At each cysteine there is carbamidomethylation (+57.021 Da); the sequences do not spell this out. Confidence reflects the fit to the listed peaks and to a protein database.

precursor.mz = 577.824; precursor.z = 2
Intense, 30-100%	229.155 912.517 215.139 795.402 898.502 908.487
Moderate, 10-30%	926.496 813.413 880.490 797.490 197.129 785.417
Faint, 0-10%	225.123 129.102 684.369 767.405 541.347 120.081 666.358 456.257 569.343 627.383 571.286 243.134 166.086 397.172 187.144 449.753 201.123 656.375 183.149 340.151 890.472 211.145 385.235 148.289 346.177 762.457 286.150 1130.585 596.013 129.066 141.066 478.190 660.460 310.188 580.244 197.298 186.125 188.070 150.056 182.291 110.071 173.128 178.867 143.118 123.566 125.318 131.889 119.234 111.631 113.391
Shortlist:
- ELDGLRELPL (almost certain, 99%)
Modifications: none | Elemental formula: C51H87N13O17 | Bond coverage: 6 of 9 | Taxon: Caenorhabditis elegans | Neutral mass: 1153.633 Da | Order not shown by the fragments: E1-L2, G4-L5, P9-L10
Fragment matches: y2+ 229.16, y5+ 627.38, y7+ 797.49, y8+ 912.52, b2+ 243.13, b6+ 684.37, b7+ 813.41, b8+ 926.50, y2-H2O+ 211.15, b2-H2O+ 225.12, b3-H2O+ 340.15, b4-H2O+ 397.17, b6-H2O+ 666.36, b7-H2O+ 795.40, b8-H2O+ 908.49, a2+ 215.14, a6+ 656.38, a7+ 785.42, a8+ 898.50, int(RE) 286.15, int(GLRE) 456.26

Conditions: Source species: Caenorhabditis elegans. Sample conditions: strain: syp-4::ha(ie29); gfp::cosa-1(meIs8); genotype: HA-tagged SYP-4, GFP-tagged COSA-1; material: meiotic nuclei from germline; time: young adult (48 hours after L1); medium: peptone-enriched nematode growth medium with E. coli OP50; treatment: bait: anti-HA antibody (SYP-4::HA); extract: anti-HA immunoprecipitation, in-gel digestion. Proteins were subjected to digestion with chymotrypsin.